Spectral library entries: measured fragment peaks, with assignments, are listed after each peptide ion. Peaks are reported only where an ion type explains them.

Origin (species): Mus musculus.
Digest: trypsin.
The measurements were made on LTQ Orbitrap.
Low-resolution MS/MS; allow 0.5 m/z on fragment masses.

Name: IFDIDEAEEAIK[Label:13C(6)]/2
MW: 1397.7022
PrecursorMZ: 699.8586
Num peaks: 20
233.1 84 a2
261.2 176 b2
376.3 153 b3
461.2 222 a4
466.4 117 y4
489.3 117 b4
570.1 60 y10(2+)
578.4 85 y5-NH3
595.4 108 y5
604.3 73 b5
666.4 240 y6
691.3 349 p-H2O(2+)
795.5 206 y7
796.5 65 y7 iso1
910.5 739 y8
911.6 281 y8 iso1
933.5 66 b8
1133.6 86 b10
1138.6 999 y10
1139.6 913 y10 iso1
Probability correct: 99%

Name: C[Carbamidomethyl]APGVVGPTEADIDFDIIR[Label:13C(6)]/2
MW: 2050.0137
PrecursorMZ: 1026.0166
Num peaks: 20
485.2 64 b5
522.2 30 y4
556.2 20 a6
584.2 98 b6
641.1 56 b7
669.5 57 y5
784.2 100 y6
897.4 54 y7
901.4 29 y17-H2O(2+)
910.3 999 y17(2+)
1012.3 58 y8
1212.4 26 y10
1267.4 26 b13
1410.5 147 y12
1449.6 63 y13-H2O
1467.6 649 y13
1468.5 199 y13 iso1
1566.5 310 y14
1567.7 60 y14 iso1
1819.6 60 y17
Probability correct: 99%

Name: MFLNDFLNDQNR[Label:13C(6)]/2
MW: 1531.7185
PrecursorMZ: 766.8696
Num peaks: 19
251.2 126 a2
392.2 101 b3
423.3 315 y3
538.1 427 y4
604.0 135 b5-NH3
621.1 328 b5
627.8 433 y10(2+)
635.1 169 y5-NH3
652.3 999 y5
653.3 90 y5 iso1
701.1 153 y11(2+)
881.2 79 b7
912.4 615 y7
995.2 124 b8
1027.3 425 y8
1028.4 102 y8 iso1
1110.3 123 b9
1141.3 558 y9
1254.5 222 y10
Probability correct: 99%

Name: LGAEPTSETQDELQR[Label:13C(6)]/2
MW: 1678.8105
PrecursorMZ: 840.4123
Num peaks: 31
309.3 49 y2
343.4 42 a4
371.3 73 b4
422.4 79 y3
551.4 175 y4 or b6-H2O
569.2 31 b6
646.7 158 y11-H2O(2+)
655.4 341 y11(2+)
666.5 114 y5
767.4 47 b8-H2O
794.5 64 y6
795.6 21 y6 iso1
831.6 296 p-H2O(2+)
895.5 284 y7
1014.7 49 b10
1015.6 27 b10 iso1
1024.5 164 y8
1025.5 24 y8 iso1
1093.6 22 y9-H2O
1111.6 208 y9
1129.4 90 b11
1130.5 59 b11 iso1
1212.7 20 y10
1258.6 39 b12
1291.7 103 y11-H2O
1292.7 95 y11-H2O iso1
1309.7 999 y11
1310.7 291 y11 iso1
1438.8 26 y12
1499.6 54 b14
1500.7 20 b14 iso1
Probability correct: 99%

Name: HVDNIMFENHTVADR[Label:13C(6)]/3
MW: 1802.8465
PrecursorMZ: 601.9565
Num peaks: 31
181.2 99 y1
209.2 142 a2
237.2 160 b2
334.2 54 b3-H2O
367.3 73 y3
400.8 46 y7-H2O(2+)
409.7 100 y7(2+) or y10(3+)
465.3 40 y8-H2O(2+)
466.3 136 y4 or b4
547.8 53 y9(2+)
567.4 350 y5
579.5 147 b5
580.6 50 b5 iso1
613.6 112 y10(2+)
619.4 75 b10(2+)
670.1 139 y11(2+) or b11(2+)
704.5 112 y6
710.3 145 b6
711.2 65 b6 iso1
727.2 105 y12(2+)
784.7 999 y13(2+)
803.5 103 b14-H2O(2+)
812.7 281 b14(2+)
818.5 113 y7
834.0 400 y14(2+)
839.5 39 b7-H2O
947.4 83 y8
986.5 97 b8
1094.7 98 y9
1100.4 78 b9
1101.4 45 b9 iso1
Probability correct: 99%